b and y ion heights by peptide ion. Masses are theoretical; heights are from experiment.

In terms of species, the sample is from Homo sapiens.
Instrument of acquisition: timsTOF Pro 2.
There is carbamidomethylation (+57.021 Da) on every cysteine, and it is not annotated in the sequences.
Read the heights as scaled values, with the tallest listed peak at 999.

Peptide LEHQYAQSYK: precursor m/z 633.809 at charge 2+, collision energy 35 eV
(380.193 999) "b3"
(508.251 932) "b4"
(596.304 826) "y5"
(671.315 653) "b5"
(742.352 778) "b6"
(759.367 788) "y6"
(870.410 749) "b7"
(887.426 980) "y7"
(1024.485 96) "y8"

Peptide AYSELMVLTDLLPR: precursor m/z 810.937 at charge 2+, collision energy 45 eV
(235.108 419) "b2"
(272.172 900) "y2"
(322.140 352) "b3"
(451.182 259) "b4"
(498.340 771) "y4"
(564.266 523) "b5"
(613.367 507) "y5"
(695.307 248) "b6"
(714.414 295) "y6"
(827.499 999) "y7"
(926.567 585) "y8"
(1057.607 280) "y9"
(1170.692 647) "y10"
(1236.618 47) "b11"
(1386.766 233) "y12"

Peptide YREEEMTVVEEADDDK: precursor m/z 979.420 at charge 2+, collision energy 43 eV
(492.194 687) "y4"
(563.231 450) "y5"
(578.257 524) "b4"
(707.299 56) "b5"
(821.316 62) "y7"
(920.384 874) "y8"
(1038.456 999) "b8"

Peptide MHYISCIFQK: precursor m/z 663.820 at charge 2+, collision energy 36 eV
(269.107 696) "b2"
(422.240 276) "y3"
(432.170 569) "b3"
(535.324 425) "y4"
(545.254 558) "b4"
(695.354 430) "y5"
(782.387 813) "y6"
(792.317 569) "b6"
(895.471 850) "y7"
(905.401 239) "b7"
(1052.469 707) "b8"
(1058.534 999) "y8"
(1195.593 223) "y9"